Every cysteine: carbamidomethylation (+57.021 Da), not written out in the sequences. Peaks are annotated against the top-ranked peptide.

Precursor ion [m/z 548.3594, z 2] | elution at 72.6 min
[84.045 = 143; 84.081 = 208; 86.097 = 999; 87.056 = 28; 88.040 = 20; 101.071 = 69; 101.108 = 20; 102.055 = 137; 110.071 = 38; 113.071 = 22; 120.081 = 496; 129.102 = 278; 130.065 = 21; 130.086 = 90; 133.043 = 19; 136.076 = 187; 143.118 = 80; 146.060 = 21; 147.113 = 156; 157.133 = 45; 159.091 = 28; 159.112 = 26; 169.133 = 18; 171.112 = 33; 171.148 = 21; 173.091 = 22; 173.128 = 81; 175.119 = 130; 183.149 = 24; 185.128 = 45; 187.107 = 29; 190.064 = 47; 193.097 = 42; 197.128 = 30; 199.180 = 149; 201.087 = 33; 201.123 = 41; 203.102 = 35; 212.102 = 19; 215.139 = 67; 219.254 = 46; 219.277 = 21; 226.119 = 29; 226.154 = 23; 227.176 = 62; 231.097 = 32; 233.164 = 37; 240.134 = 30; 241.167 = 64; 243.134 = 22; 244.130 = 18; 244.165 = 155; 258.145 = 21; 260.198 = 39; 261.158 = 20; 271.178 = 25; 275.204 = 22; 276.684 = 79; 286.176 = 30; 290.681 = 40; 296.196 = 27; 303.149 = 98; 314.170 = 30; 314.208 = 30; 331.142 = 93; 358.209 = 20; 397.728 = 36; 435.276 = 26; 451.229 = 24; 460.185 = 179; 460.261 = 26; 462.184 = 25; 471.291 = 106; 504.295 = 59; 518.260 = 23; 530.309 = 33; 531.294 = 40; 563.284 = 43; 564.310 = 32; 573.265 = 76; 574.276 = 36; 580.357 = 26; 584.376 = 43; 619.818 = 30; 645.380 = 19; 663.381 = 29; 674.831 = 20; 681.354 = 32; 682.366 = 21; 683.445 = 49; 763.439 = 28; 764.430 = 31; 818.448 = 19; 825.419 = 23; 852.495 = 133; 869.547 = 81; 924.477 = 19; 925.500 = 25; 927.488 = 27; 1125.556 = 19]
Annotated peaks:
86.097	imm. L/I
129.102	y1-H2O+
84.081	imm. K-NH3
147.113	y1+
199.180	a2+
471.291	y4+
130.086	y1-NH3+
869.547	y8+
227.176	b2+
683.445	y6+
584.376	y5+
260.198	y2+
314.208	b3+
286.176	int(SVV)
87.056	imm. N
296.196	b3-H2O+
435.276	y8++
101.108	imm. K
Ranked matches:
  LLSVVLPNIK, 99%
Mods: none; Elemental formula: C52H94N12O13; Mass error: -1.9 ppm; Explained intensity: 37%; Protein's organism: Homo sapiens; Neutral mass: 1094.704 Da; Residues the ladder does not order: P7-N8

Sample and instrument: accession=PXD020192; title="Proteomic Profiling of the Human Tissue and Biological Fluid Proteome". Sample source (organism): Homo sapiens. Conditions of this sample: material: frontal cortex; clinical group: normal. Proteolysis: trypsin. Spectra from Q Exactive HF, fragmentation method HCD.